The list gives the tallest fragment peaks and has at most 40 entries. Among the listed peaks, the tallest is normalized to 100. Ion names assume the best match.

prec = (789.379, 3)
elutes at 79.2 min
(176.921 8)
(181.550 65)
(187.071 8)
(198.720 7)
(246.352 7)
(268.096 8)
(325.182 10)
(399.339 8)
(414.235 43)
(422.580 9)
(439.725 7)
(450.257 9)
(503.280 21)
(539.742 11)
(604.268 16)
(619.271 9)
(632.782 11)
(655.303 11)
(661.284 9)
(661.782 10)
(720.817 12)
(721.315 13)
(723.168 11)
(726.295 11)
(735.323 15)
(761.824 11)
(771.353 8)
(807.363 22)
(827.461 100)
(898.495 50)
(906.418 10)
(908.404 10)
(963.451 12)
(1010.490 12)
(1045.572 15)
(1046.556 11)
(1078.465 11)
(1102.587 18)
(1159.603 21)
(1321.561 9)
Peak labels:
503.280  y4
827.461  y7 +PNI
414.235  y7²⁺
898.495  y8 +A
1045.572  y9 +F
1102.587  y10 +G
1159.603  y11 +G
807.363  b7
906.418  b8 +V
963.451  b9 +G
1078.465  b10 +D
539.742  b10²⁺
604.268  b11²⁺ +E
632.782  b12²⁺ +G
1321.561  b13 +G
661.284  b13²⁺
726.295  b14-NH3²⁺
761.824  b15-NH3²⁺
187.071  int DA
661.782  b13²⁺ 13C
Top hit: (+57.02)-YGKDATNVGDEGGFAPNILENK (0.25); or YGK(+57.02)DATNVGDEGGFAPNILENK (0.10)
The site of the modification is ambiguous.
Precursor neutral mass: 2365.115 Da

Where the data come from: In terms of species, the sample is from Mus musculus. Immortalized mouse bone-marrow-derived macrophages were stimulated with hexa-acylated Kdo2-lipid A or tetra-acylated lipid IVa extracellularly, by transfection, or by Pam3CSK4 priming followed by transfection (non-canonical inflammasome stimulation), and profiled by label-free proteomics. These runs are a pilot comparing acyloxyacyl hydrolase (AOAH) knockout and wild-type macrophages under double stimulation with Kdo2-lipid A. The sample: strain: immortalized bone-marrow-derived macrophages (iBMDM); material: cells; genotype: AOAH knockout; treatment: Pam3CSK4 priming then transfected Kdo2-lipid A (double stimulation); time: 6 h priming then 24 h transfection. The digestion used trypsin. Spectra from LTQ Orbitrap Elite, fragmentation method HCD.